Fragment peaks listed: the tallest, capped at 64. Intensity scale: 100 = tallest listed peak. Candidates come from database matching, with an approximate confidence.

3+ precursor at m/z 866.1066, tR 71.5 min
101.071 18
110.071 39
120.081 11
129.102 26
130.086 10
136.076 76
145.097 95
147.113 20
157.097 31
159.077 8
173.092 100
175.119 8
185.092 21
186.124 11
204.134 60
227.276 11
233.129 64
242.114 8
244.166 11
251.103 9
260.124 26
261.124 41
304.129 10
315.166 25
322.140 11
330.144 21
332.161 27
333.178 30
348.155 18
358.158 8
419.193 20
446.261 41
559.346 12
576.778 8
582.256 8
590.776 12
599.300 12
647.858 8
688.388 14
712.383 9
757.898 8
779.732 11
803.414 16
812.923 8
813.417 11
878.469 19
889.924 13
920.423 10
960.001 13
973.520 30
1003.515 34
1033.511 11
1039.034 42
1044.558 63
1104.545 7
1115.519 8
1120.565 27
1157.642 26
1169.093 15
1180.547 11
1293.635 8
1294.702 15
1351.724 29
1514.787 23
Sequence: TASPYASYLQYGHIAGIDEILEGK
Match confidence: firm, 99%
Mods: none | Formula: C118H178N28O38 | Calculated mass: 2595.2857 Da | Explained intensity: 89% | Bond coverage: 20 of 23 | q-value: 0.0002 | Precursor neutral mass: 2595.298 Da | Stretches of unproven order: T1-A2, L9-Q10, G16-I17
Annotation:
147.11 → y1
204.13 → y2
333.18 → y3
446.26 → y4
559.35 → y5
688.39 → y6
803.41 → y7
973.52 → y9
1044.56 → y10
1157.64 → y11
1294.70 → y12
647.86 → y12 2+
1351.72 → y13
1514.79 → y14
757.90 → y14 2+
878.47 → y16 2+
960.00 → y17 2+
1003.52 → y18 2+
1039.03 → y19 2+
1120.57 → y20 2+
1169.09 → y21 2+
779.73 → y21 3+
173.09 → b2
260.12 → b3
129.10 → y1-H2O
130.09 → y1-NH3
186.12 → y2-H2O
315.17 → y3-H2O
812.92 → y15-H2O 2+
813.42 → y15-NH3 2+
242.11 → b3-H2O
145.10 → a2
157.10 → internal-SP-CO
159.08 → internal-AS
185.09 → internal-SP
233.13 → internal-PY-CO
251.10 → internal-SY
261.12 → internal-PY
304.13 → internal-YAS-H2O
322.14 → internal-YAS
330.14 → internal-SPY-H2O
332.16 → internal-PYA
348.16 → internal-SPY
419.19 → internal-ASPY
582.26 → internal-PYASY
101.07 → immonium Q
110.07 → immonium H
136.08 → immonium Y

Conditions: Protease: trypsin. Ions fragmented via HCD.